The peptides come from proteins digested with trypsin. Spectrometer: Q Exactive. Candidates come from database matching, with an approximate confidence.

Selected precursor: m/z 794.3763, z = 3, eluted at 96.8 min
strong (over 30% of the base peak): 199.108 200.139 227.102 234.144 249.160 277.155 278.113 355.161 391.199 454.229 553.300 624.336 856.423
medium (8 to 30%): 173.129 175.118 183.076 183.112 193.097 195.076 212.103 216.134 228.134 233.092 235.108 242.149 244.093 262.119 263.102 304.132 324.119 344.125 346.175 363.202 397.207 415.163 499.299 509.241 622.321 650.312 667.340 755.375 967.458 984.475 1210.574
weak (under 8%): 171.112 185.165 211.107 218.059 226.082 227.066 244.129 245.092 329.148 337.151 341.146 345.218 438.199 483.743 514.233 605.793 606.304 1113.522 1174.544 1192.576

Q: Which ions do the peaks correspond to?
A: {"234.144": "y(2) +SK", "397.207": "y(3) +Y", "199.108": "y(3)²⁺", "454.229": "y(4) +G", "553.300": "y(5) +V", "624.336": "y(6) +A", "755.375": "y(7) +M", "856.423": "y(8) +T", "984.475": "y(9) +Q", "1113.522": "y(10) +E", "1210.574": "y(11) +P", "605.793": "y(11)²⁺", "277.155": "b(2) +YI", "667.340": "b(5) +YNI", "216.134": "y(2)-H2O", "967.458": "y(9)-NH3", "483.743": "y(9)-H2O²⁺", "1192.576": "y(11)-H2O", "650.312": "b(5)-NH3", "249.160": "a(2)", "171.112": "int AV", "200.139": "int NI-CO", "212.103": "int NP", "227.102": "int PE", "228.134": "int NI", "235.108": "int DF-CO", "242.149": "int IQ", "244.093": "int QD", "262.119": "int FN", "263.102": "int DF", "278.113": "int YN", "304.132": "int TMA", "337.151": "int PEQ-H2O", "341.146": "int NPE", "355.161": "int PEQ", "391.199": "int IYN"}

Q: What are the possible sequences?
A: YIYNIQDFNPEQTMAVGYSK, probability 0.99

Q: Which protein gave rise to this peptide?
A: Glycosyl transferases group 1 family protein (BG04_3420, A0A0B6AMZ9), residues 140 to 159.

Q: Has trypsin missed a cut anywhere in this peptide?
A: Count: 0.

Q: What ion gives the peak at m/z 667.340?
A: The peak at m/z 667.340 is assigned to b(5), which represents the first 5 residues (YIYNI), charge 1+.